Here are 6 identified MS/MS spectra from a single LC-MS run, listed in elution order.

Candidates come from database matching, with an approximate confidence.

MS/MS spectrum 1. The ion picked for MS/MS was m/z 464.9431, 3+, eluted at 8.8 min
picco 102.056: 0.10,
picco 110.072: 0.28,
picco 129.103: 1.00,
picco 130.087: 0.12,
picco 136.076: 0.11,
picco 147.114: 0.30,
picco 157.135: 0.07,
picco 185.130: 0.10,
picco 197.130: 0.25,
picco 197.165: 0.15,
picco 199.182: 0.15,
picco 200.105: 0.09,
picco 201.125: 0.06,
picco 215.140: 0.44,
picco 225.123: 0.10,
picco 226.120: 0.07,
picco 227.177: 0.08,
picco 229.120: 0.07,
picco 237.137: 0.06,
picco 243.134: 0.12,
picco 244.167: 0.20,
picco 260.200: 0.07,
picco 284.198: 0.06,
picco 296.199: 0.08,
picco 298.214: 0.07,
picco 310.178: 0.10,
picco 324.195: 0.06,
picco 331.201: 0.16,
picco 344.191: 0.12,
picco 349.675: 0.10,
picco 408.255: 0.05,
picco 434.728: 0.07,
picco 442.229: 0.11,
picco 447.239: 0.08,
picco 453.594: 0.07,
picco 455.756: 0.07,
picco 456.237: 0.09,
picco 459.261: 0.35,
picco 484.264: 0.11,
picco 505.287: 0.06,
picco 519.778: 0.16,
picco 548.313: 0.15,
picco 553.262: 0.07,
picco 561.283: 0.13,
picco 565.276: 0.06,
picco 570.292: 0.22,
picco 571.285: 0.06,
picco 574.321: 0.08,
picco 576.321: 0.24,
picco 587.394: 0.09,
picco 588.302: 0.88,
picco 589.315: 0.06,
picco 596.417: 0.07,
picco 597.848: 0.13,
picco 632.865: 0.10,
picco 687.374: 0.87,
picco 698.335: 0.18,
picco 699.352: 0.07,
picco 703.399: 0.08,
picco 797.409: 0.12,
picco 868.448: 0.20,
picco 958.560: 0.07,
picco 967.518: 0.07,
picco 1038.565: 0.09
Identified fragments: y1 +K = 147.114 | y2 +Y = 310.178 | y3 +H = 447.239 | y4 +N = 561.283 | y5 +H = 698.335 | y5^2 = 349.675 | y6 +V = 797.409 | y7 +A = 868.448 | y7^2 = 434.728 | y8 +V = 967.518 | y8^2 = 484.264 | y9^2 +A = 519.778 | y10^2 +L = 576.321 | y11^2 +I = 632.865 | b6 = 596.417 | y1-H2O = 129.103 | y1-NH3 = 130.087 | internal LAV = 284.198 | internal ILA = 298.214 | H immonium = 110.072 | Y immonium = 136.076
Best candidate: KILAVAVHNHYK
Assignment confidence: 99%
Monoisotopic mass: 1391.8038 Da
From protein: ATP-dependent Clp protease ATP-binding subunit ClpX (clpX, A0A4P6I2L7)
Location: 83-94
Probably co-isolated: ELVEQSPK [z=2] - b2 = 243.134 | y2 = 244.167 | y3 = 331.201 | y4 = 459.261 | y5 = 588.302 | y6 = 687.374

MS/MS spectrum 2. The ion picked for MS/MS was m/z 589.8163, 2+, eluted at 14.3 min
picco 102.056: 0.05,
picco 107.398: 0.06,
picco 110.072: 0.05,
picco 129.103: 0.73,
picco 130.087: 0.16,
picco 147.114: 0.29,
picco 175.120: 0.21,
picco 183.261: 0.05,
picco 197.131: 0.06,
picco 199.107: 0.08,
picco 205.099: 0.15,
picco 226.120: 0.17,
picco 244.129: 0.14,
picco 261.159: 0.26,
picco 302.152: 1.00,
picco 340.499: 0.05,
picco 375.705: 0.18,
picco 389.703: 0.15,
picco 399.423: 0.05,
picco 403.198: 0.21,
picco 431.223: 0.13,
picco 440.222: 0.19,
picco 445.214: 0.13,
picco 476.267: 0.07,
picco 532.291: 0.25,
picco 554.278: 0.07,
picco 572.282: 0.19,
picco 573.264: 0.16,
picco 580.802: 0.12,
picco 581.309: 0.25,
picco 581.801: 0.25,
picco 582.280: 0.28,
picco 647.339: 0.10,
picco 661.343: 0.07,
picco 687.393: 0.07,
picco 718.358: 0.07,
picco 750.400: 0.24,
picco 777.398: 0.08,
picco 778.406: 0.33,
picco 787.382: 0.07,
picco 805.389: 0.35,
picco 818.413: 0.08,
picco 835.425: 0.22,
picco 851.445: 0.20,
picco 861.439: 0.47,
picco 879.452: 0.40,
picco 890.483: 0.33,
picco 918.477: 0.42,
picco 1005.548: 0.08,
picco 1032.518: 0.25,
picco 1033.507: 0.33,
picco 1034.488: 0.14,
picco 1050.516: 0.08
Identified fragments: y1 +K = 147.114 | y2 +N = 261.159 | y6 = 647.339 | b4 = 532.291 | b6 +EG = 718.358 | b7 +S = 805.389 | b7^2 = 403.198 | b8 +L = 918.477 | b9 +N = 1032.518 | y1-H2O = 129.103 | y1-NH3 = 130.087 | y2-NH3 = 244.129 | b7-H2O = 787.382 | a7 = 777.398 | a8 = 890.483 | E immonium = 102.056
Best candidate: RFIDEGSLNK
Assignment confidence: 99%
Monoisotopic mass: 1177.6091 Da
From protein: Cytidyltransferase (C3Y92_20335, A0A4V0YRF5)
Location: 292-301

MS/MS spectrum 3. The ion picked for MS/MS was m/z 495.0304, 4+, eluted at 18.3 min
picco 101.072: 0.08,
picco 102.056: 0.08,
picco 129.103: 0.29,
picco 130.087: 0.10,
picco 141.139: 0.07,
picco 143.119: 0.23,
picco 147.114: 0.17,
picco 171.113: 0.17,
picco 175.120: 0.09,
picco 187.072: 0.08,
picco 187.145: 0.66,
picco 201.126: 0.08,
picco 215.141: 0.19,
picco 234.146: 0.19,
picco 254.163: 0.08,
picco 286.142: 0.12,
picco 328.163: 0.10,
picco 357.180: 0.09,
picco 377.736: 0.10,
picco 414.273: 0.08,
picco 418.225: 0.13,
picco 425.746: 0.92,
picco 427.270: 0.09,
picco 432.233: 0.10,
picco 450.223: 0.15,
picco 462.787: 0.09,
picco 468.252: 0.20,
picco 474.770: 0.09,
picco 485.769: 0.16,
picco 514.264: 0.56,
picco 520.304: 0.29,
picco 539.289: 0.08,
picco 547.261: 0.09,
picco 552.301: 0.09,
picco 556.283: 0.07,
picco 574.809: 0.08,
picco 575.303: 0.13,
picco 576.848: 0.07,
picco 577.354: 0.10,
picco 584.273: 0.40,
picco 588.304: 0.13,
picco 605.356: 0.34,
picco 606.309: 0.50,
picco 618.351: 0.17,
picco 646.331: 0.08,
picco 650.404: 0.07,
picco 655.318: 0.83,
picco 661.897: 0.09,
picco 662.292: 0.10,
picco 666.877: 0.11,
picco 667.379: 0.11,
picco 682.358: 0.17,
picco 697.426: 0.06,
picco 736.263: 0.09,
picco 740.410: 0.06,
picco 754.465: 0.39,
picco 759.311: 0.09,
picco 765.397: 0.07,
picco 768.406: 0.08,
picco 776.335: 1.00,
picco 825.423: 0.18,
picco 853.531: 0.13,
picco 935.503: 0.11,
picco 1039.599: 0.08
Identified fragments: y1 +K = 147.114 | y7 = 754.465 | y7^2 = 377.736 | y8 +V = 853.531 | y8^2 = 427.270 | y9^2 +A = 462.787 | y10 +D = 1039.599 | y10^2 = 520.304 | y11^2 +L = 576.848 | y12^2 +G = 605.356 | y13^2 +L = 661.897 | y14^2 +A = 697.426 | b2 +RP = 254.163 | b6 = 655.318 | b6^2 = 328.163 | b7 +L = 768.406 | b8 +G = 825.423 | y1-H2O = 129.103 | y1-NH3 = 130.087 | a7 = 740.410 | internal GLD = 286.142 | internal DALG = 357.180 | y11^2 isotope = 577.354
Best candidate: RPNTDALGLDAVGIAHTKK
Assignment confidence: 99%
Monoisotopic mass: 1976.0803 Da
From protein: Mercuric reductase (C3Y92_04515, A0A4P6HHE5)
Location: 274-292

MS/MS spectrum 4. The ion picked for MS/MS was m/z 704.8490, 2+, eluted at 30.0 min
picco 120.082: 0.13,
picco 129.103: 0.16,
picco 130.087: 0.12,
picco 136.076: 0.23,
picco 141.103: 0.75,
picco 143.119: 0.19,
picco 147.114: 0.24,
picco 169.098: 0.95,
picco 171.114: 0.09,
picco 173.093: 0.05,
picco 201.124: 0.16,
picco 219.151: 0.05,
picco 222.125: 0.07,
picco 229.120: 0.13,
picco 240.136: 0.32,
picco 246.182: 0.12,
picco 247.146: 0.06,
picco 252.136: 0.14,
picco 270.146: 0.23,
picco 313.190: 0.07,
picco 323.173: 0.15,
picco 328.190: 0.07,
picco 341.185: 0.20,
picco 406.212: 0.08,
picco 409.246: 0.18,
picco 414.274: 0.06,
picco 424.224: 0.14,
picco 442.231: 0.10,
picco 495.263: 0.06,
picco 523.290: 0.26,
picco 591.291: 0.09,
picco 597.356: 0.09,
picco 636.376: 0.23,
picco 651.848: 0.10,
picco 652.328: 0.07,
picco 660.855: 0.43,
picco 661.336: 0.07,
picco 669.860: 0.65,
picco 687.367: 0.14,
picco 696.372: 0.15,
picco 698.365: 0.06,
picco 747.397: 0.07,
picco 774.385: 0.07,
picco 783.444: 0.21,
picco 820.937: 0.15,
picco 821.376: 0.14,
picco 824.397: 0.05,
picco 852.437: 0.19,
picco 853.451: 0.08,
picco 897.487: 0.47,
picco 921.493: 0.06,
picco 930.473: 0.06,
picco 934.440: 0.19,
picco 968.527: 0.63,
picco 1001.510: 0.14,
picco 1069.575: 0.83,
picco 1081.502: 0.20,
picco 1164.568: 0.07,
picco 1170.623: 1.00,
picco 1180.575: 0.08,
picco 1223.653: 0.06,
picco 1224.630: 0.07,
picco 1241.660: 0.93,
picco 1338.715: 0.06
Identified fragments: y5 = 591.291 | y8 +LDD = 934.440 | y9 +F = 1081.502 | y10 +V = 1180.575 | b2 +EV = 229.120 | b3 +V = 328.190 | a2 = 201.124 | F immonium = 120.082
Best candidate: EVVFLDDGEMVR
Assignment confidence: 90%
Monoisotopic mass: 1407.6704 Da
From protein: Glutamine--fructose-6-phosphate aminotransferase [isomerizing] (glmS, A0A4P6HLN2)
Location: 205-216
Probably co-isolated: APATTANFLNYVK [z=2] - y1 = 147.114 | b2 = 169.098 | b3 = 240.136 | y2 = 246.182 | b4 = 341.185 | y3 = 409.246 | b5 = 442.231 | y4 = 523.290 | y5 = 636.376 | b8 = 774.385 | y6 = 783.444 | y7 = 897.487 | y8 = 968.527 | b10 = 1001.510 | y9 = 1069.575 | y10 = 1170.623 | y11 = 1241.660 | y12 = 1338.715

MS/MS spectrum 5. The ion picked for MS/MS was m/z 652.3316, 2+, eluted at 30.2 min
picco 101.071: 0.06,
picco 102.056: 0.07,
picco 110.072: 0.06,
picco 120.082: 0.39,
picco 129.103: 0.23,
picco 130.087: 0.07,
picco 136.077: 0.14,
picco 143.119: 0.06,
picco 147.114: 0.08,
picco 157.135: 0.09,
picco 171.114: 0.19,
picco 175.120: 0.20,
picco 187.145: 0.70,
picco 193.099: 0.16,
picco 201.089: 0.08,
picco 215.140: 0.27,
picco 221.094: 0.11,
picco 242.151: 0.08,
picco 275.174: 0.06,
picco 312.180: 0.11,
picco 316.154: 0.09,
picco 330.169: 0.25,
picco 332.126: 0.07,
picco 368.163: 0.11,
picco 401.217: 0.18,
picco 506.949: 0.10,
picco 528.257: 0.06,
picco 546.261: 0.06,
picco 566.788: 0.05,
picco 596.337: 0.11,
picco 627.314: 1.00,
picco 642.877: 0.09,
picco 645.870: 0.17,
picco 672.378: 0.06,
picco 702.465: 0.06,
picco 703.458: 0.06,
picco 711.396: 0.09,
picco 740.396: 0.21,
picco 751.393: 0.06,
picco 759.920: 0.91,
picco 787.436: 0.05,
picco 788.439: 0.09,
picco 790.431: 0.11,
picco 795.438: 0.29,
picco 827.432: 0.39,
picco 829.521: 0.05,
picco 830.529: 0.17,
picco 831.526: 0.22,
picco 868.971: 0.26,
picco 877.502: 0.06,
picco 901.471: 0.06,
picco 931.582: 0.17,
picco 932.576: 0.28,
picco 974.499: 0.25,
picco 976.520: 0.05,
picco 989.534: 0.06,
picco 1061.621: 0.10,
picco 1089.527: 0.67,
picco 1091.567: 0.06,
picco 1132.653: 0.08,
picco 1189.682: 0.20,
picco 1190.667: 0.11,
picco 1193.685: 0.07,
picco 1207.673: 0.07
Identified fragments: y1 +R = 175.120 | y3 +PE = 401.217 | y5 +PE = 627.314 | y6 +L = 740.396 | y7 +S = 827.432 | y8 +F = 974.499 | y9 +D = 1089.527 | b2 +TL = 215.140 | b3 +D = 330.169 | b5-H2O = 546.261 | a2 = 187.145 | E immonium = 102.056 | F immonium = 120.082
Best candidate: TLDFSLPEPER
Assignment confidence: 99%
Monoisotopic mass: 1302.6456 Da
From protein: ABC transporter ATP-binding protein (C3Y92_13575, A0A4P6HLX5)
Location: 311-321

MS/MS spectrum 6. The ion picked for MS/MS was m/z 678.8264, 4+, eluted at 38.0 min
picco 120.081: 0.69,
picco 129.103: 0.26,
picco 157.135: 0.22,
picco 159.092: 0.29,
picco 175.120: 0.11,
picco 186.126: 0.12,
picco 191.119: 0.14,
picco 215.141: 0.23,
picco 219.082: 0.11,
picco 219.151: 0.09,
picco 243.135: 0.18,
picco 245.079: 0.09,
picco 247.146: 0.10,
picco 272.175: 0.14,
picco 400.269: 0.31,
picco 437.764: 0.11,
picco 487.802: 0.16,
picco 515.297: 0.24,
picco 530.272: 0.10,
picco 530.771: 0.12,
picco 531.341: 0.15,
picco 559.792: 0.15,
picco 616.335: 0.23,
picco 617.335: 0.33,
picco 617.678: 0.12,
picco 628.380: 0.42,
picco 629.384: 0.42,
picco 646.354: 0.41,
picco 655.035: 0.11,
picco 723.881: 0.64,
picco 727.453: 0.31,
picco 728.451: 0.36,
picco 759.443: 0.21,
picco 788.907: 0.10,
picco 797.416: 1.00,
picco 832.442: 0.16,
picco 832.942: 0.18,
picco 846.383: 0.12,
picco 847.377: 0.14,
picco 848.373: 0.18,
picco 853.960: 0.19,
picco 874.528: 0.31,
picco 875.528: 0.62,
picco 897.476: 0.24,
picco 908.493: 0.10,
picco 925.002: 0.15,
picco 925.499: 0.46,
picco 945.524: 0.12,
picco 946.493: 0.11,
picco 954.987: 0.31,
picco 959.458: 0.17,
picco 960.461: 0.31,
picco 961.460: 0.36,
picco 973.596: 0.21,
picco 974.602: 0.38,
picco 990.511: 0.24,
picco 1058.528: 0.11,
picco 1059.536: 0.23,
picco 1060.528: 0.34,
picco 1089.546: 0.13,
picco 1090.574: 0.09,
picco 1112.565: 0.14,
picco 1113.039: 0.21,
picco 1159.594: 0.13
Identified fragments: y1 +R = 175.120 | y9^2 = 559.792 | y10^2 +L = 616.335 | y12^2 +SQ = 723.881 | y13^2 +F = 797.416 | y14^2 +I = 853.960 | y15^2 +S = 897.476 | y16^2 +D = 954.987 | y17^2 +A = 990.511 | b2 +IE = 243.135 | y13-NH3^2 = 788.907 | a2 = 215.141 | F immonium = 120.081
Best candidate: IEDMDEADSIFSQLMGEKVENRR
Assignment confidence: 90%
Monoisotopic mass: 2711.2531 Da
From protein: DNA gyrase subunit B (gyrB, A0A4V0YQB4)
Location: 767-789
Probably co-isolated: ALGKDMDDLVVFVLDKPR [z=3] - y2 = 272.175 | y3 = 400.269 | y4 = 515.297 | y5 = 628.380 | y6 = 727.453 | b9 = 959.458 | b10 = 1058.528

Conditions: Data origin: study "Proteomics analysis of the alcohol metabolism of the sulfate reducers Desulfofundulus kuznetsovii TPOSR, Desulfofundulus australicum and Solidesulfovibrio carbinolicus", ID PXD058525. Conditions of this sample: material: cells; genotype: wild type; treatment: electron donor: ethanol; dose: 20 mM; medium: sulfate basal medium with cobalt and vitamin B12; time: mid-exponential phase. The digest was prepared with trypsin. The mass spectrometer used was Orbitrap Exploris 480, with HCD as the fragmentation method.